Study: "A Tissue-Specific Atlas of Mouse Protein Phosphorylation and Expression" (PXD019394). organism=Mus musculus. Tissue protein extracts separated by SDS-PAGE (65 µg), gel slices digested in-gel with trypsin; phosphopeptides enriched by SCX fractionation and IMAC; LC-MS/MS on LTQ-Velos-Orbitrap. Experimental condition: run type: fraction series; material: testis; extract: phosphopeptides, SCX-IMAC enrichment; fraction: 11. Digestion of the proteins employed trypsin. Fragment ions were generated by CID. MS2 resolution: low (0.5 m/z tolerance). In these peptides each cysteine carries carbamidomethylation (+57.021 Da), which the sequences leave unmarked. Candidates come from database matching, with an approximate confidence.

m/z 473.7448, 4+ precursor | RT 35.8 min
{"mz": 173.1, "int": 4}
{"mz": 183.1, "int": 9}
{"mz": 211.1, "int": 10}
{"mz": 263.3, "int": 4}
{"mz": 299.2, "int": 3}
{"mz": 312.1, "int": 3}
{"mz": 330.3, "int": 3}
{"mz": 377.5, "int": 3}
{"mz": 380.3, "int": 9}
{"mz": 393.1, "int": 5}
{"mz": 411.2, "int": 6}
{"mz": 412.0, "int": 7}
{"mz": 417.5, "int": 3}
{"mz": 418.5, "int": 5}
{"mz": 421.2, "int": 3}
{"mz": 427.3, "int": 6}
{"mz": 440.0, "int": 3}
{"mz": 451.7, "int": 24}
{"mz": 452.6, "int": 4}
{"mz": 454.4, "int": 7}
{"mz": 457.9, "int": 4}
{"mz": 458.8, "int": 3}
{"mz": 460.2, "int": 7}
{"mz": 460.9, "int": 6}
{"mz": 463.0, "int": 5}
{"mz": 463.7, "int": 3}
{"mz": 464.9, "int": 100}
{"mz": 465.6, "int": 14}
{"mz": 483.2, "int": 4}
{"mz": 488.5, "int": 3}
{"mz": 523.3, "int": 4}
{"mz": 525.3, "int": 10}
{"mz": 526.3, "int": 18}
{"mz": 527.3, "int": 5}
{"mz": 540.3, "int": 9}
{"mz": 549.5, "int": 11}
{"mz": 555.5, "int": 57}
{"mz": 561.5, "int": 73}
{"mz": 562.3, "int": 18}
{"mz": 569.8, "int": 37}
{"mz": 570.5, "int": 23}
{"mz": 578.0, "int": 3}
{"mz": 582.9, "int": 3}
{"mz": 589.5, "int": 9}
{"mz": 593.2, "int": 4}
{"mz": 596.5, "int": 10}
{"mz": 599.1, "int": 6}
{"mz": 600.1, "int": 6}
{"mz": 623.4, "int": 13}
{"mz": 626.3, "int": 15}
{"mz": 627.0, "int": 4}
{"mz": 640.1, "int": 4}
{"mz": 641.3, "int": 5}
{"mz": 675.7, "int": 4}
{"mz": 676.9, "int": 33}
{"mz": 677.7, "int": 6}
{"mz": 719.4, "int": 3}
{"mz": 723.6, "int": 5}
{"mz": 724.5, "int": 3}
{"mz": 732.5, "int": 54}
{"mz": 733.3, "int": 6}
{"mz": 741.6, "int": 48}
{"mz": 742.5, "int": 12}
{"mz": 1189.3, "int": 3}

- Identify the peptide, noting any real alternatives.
  PITVETLSHCGTASYKK - 0.99

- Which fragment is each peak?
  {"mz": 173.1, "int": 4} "none"
{"mz": 183.1, "int": 9} "a2"
{"mz": 211.1, "int": 10} "b2"
{"mz": 263.3, "int": 4} "y4++"
{"mz": 299.2, "int": 3} "none"
{"mz": 312.1, "int": 3} "b3"
{"mz": 330.3, "int": 3} "none"
{"mz": 377.5, "int": 3} "none"
{"mz": 380.3, "int": 9} "y10+++"
{"mz": 393.1, "int": 5} "none"
{"mz": 411.2, "int": 6} "b4"
{"mz": 412.0, "int": 7} "none"
{"mz": 417.5, "int": 3} "none"
{"mz": 418.5, "int": 5} "none"
{"mz": 421.2, "int": 3} "none"
{"mz": 427.3, "int": 6} "none"
{"mz": 440.0, "int": 3} "none"
{"mz": 451.7, "int": 24} "y12+++"
{"mz": 452.6, "int": 4} "none"
{"mz": 454.4, "int": 7} "none"
{"mz": 457.9, "int": 4} "y8++"
{"mz": 458.8, "int": 3} "none"
{"mz": 460.2, "int": 7} "none"
{"mz": 460.9, "int": 6} "none"
{"mz": 463.0, "int": 5} "none"
{"mz": 463.7, "int": 3} "none"
{"mz": 464.9, "int": 100} "none"
{"mz": 465.6, "int": 14} "none"
{"mz": 483.2, "int": 4} "none"
{"mz": 488.5, "int": 3} "none"
{"mz": 523.3, "int": 4} "none"
{"mz": 525.3, "int": 10} "y4"
{"mz": 526.3, "int": 18} "y9++"
{"mz": 527.3, "int": 5} "none"
{"mz": 540.3, "int": 9} "b5"
{"mz": 549.5, "int": 11} "none"
{"mz": 555.5, "int": 57} "y15-H2O+++"
{"mz": 561.5, "int": 73} "none"
{"mz": 562.3, "int": 18} "none"
{"mz": 569.8, "int": 37} "y10++ or b10++"
{"mz": 570.5, "int": 23} "none"
{"mz": 578.0, "int": 3} "none"
{"mz": 582.9, "int": 3} "none"
{"mz": 589.5, "int": 9} "b11-H2O++"
{"mz": 593.2, "int": 4} "none"
{"mz": 596.5, "int": 10} "y5"
{"mz": 599.1, "int": 6} "none"
{"mz": 600.1, "int": 6} "none"
{"mz": 623.4, "int": 13} "b6-H2O"
{"mz": 626.3, "int": 15} "y11++"
{"mz": 627.0, "int": 4} "none"
{"mz": 640.1, "int": 4} "none"
{"mz": 641.3, "int": 5} "b6"
{"mz": 675.7, "int": 4} "none"
{"mz": 676.9, "int": 33} "y12++"
{"mz": 677.7, "int": 6} "none"
{"mz": 719.4, "int": 3} "none"
{"mz": 723.6, "int": 5} "none"
{"mz": 724.5, "int": 3} "none"
{"mz": 732.5, "int": 54} "y13-H2O++"
{"mz": 733.3, "int": 6} "none"
{"mz": 741.6, "int": 48} "y13++"
{"mz": 742.5, "int": 12} "none"
{"mz": 1189.3, "int": 3} "none"

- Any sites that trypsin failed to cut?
  Missed sites: 1, after K16.

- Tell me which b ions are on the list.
  b2, b3, b4, b5 and b6.

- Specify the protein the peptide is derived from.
  Phosphatidate phosphatase LPIN2 (Lpin2, Q99PI5), residues 618 to 634.

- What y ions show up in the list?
  y4, y5, y8, y9, y10, y11, y12 and y13.